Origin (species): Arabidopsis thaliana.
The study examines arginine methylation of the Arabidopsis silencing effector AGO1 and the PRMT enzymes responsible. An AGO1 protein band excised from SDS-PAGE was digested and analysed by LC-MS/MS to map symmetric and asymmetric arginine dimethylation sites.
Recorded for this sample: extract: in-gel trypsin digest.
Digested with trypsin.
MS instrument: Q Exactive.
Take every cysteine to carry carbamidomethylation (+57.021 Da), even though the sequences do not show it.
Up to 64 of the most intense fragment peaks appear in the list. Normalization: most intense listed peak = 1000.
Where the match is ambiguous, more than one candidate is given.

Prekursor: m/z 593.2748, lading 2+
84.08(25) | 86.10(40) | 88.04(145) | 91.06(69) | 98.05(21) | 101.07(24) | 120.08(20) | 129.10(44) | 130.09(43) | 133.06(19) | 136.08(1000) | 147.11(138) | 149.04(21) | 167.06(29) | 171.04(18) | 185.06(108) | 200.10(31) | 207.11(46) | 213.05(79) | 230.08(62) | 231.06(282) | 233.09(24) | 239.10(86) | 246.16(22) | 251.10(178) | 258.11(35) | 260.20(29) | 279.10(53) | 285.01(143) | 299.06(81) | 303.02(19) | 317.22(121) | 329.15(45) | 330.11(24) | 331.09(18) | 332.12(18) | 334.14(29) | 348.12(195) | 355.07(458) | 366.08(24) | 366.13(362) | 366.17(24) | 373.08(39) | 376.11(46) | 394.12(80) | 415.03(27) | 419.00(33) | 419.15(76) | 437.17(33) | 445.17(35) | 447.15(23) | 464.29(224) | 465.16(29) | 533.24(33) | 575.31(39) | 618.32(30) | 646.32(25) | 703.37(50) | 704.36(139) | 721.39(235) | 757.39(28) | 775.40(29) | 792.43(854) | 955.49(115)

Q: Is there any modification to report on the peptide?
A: Yes. To be listed: deamidation on N2.

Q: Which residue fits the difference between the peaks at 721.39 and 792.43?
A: The peaks are 71.04 apart, matching alanine (A) with residue mass 71.04.

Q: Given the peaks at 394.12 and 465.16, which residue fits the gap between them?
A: It works out to 71.04, which fits alanine (A) (residue mass 71.04).

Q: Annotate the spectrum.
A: imm K-NH3 at 84.08, imm L/I at 86.10, a_1 at 88.04, imm Q at 101.07, imm F at 120.08, y_1-H2O at 129.10, y_1-NH3 at 130.09, imm Y at 136.08, y_1 at 147.11, internal-AQ at 200.10, b_2-H2O at 213.05, b_2 at 231.06, internal-N[+0.9840]Y-CO at 251.10, internal-QE at 258.11, y_2 at 260.20, internal-N[+0.9840]Y at 279.10, y_3 at 317.22, internal-AQE at 329.15, internal-EFG at 334.14, a_3 at 366.13, b_3-H2O at 376.11, b_3 at 394.12, a_4 at 437.17, b_4-H2O at 447.15, y_4 at 464.29, b_4 at 465.16, y_5-H2O at 575.31, y_6-H2O at 703.37, y_6-NH3 at 704.36, y_6 at 721.39, y_7-NH3 at 775.40, y_7 at 792.43, y_8 at 955.49

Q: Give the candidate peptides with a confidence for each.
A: DN[+0.9840]YAQEFGIK - 0.98

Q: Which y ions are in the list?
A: y1, y2, y3, y4, y6, y7 and y8.

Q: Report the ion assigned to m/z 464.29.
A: Ion: y_4. m/z: 464.29. Corresponds to the last 4 residues (FGIK), charge 1+.